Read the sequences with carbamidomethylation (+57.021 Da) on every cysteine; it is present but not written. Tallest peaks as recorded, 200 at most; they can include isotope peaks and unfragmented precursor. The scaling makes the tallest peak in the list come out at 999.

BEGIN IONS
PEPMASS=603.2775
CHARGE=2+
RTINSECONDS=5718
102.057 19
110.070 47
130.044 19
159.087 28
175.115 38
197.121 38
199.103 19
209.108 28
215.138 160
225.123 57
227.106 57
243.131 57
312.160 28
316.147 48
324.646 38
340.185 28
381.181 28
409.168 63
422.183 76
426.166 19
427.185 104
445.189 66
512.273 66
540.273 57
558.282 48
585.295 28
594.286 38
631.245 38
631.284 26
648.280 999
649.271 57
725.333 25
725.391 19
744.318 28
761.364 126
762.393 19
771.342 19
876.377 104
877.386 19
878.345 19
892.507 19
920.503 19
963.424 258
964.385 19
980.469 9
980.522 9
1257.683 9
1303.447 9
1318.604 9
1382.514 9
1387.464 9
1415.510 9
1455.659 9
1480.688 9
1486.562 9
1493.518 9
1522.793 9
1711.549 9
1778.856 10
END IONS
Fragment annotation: [(102.057, "a1"), (215.138, "a2"), (225.123, "b2-H2O"), (243.131, "b2"), (312.160, "b3-H2O"), (324.646, "y5 2+"), (381.181, "y6 2+"), (422.183, "y3"), (427.185, "b4-H2O"), (445.189, "b4"), (540.273, "b5-H2O"), (558.282, "b5"), (631.245, "y5-NH3"), (648.280, "y5"), (761.364, "y6"), (876.377, "y7"), (877.386, "y7 iso1"), (963.424, "y8")]
Call: ELSDLPESCR
Certainty: confident
Next best: none
Monoisotopic mass: 1204.5394 Da; Backbone bonds with an ion: 5 of 9; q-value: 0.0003

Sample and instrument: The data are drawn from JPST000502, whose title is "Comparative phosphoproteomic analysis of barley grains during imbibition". Experimental condition: organism: Hordeum vulgare; strain: Golden Promise; material: embryo; extract: phosphopeptide enrichment (HAMMOC, titania). The protease here was trypsin. Note that the instrument was TripleTOF 5600.